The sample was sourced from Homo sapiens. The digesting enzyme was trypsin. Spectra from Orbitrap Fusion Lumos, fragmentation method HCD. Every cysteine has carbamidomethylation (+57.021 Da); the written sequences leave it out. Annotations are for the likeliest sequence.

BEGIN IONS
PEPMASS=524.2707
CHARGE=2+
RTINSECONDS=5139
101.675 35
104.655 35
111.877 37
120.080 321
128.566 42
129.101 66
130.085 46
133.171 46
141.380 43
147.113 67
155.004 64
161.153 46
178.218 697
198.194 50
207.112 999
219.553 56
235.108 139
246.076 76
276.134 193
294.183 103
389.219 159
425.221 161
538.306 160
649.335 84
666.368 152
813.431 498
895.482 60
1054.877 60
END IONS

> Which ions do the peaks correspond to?
imm(F) = 120.08; y1-H2O = 129.10; y1-NH3 = 130.09; y1 = 147.11; a2 = 207.11; b2 = 235.11; int(FQ) = 276.13; y2 = 294.18; int(FQI) = 389.22; y3 = 425.22; y4 = 538.31; y5-NH3 = 649.34; y5 = 666.37; y6 = 813.43

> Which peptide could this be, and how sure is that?
  SFFQIMFK (near certain)

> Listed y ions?
y1, y2, y3, y4, y5 and y6.

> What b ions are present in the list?
b2.

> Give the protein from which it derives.
RNA 3'-terminal phosphate cyclase-like protein (RCL1, Q9Y2P8), residues 333 to 340.

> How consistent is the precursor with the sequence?
The calculated m/z is 524.2702, so the error is +0.9 ppm.